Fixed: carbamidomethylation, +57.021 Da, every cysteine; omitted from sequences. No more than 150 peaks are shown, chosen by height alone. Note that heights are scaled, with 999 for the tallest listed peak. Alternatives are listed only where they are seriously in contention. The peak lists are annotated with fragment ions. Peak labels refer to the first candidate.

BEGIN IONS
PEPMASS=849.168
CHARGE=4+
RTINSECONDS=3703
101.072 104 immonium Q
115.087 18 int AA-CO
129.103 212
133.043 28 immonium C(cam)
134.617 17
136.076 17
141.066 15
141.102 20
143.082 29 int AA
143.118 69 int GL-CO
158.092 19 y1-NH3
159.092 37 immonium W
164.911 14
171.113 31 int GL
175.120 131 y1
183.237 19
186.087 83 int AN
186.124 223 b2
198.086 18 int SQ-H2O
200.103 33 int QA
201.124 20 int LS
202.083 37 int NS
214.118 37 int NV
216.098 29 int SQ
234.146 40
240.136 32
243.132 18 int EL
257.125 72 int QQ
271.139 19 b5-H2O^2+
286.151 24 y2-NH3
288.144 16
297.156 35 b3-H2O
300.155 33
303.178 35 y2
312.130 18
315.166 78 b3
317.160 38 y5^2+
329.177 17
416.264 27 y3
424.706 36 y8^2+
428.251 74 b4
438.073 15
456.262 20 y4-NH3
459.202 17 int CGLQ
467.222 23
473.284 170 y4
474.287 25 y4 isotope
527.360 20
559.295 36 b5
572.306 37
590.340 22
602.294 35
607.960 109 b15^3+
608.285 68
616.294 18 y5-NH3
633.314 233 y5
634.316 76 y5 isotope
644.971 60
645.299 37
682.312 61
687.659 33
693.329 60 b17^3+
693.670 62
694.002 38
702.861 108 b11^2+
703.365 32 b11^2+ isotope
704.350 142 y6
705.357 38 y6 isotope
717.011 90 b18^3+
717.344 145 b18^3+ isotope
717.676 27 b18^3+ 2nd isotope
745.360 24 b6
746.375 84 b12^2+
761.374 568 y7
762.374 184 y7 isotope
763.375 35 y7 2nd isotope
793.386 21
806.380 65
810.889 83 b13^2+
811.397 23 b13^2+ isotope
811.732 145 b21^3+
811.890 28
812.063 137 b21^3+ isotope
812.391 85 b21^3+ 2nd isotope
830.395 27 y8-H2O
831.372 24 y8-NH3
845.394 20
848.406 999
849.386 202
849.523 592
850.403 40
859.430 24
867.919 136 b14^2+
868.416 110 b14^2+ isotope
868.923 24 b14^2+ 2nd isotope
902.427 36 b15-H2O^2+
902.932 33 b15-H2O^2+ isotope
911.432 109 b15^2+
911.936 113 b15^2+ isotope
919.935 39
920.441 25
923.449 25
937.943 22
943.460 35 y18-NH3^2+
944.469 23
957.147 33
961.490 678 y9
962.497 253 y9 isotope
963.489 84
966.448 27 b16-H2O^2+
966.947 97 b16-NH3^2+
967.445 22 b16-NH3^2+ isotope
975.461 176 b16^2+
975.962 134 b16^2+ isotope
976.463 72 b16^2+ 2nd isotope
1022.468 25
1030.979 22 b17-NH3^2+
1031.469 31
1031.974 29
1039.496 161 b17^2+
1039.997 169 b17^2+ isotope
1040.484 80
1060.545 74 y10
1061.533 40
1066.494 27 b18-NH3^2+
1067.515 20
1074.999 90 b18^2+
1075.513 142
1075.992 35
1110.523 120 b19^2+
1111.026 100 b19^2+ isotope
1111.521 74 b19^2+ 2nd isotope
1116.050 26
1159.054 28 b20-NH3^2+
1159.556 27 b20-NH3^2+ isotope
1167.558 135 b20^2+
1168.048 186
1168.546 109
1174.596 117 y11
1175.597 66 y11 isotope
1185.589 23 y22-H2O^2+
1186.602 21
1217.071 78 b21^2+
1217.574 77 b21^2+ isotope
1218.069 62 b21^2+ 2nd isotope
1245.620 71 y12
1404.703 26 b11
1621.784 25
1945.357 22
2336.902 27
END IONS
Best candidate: GKELMWNFRELSENSQQAANVLSGACGLQR [very strong, 99%]
Calculated mass: 3392.6354 Da
Intensity explained: 66%
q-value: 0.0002
Source protein: Acyl-coenzyme A synthetase ACSM2A, mitochondrial (ACSM2A, Q08AH3)
Position in protein: 76-105
Organism: Homo sapiens
Precursor neutral mass: 3392.643 Da

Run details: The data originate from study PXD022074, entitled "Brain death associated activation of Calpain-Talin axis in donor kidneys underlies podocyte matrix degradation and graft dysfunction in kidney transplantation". The sample under study is from Homo sapiens. Sample details: run type: fraction series; material: kidney cortex biopsy, pooled; fraction: gel slice 12. Digestion of the proteins employed trypsin. Acquisition was done on Q Exactive HF.